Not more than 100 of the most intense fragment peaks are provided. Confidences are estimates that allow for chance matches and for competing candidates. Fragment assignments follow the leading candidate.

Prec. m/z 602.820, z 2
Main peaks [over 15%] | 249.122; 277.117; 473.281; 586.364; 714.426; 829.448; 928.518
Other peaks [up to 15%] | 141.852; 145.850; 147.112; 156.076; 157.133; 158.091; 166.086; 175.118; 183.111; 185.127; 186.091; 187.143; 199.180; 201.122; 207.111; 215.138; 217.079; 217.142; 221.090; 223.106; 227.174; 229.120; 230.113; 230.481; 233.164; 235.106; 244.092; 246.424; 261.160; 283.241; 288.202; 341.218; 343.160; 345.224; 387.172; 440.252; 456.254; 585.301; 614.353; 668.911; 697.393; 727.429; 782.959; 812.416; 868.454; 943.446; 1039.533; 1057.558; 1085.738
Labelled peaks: y1-NH3 = 158.091; y1 = 175.118; DQ internal = 244.092; a2 = 249.122; b2 = 277.117; y2 = 288.202; VDQ internal = 343.160; y3 = 345.224; y4-NH3 = 456.254; y4 = 473.281; y5 = 586.364; y6-NH3 = 697.393; y6 = 714.426; y7-NH3 = 812.416; y7 = 829.448; y8 = 928.518; y9 = 1057.558
Sequence: FEVDQLQGLR, probability 99%
Chemical formula: C53H85N15O17
Theoretical neutral mass: 1203.6248 Da
Explained intensity: 74%
Bonds covered: 9 of 9
Protein: Protein ITPRID2 (ITPRID2, P28290)
Position in protein: 999-1008
Taxon: Homo sapiens
Precursor neutral mass: 1203.625 Da

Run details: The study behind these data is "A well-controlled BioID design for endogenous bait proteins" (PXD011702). The sample material stems from Homo sapiens. Recorded for this sample: strain: HCT116; material: cells; treatment: doxorubicin and biotin; dose: doxorubicin 1 µM; biotin 50 µM; time: 24 h; medium: McCoy's 5A with dialyzed FBS; extract: streptavidin enrichment of biotinylated proteins. The peptides come from proteins digested with trypsin. Mass spectrometer: Q Exactive. The software merged each recognised isotope cluster into one peak at charge 1.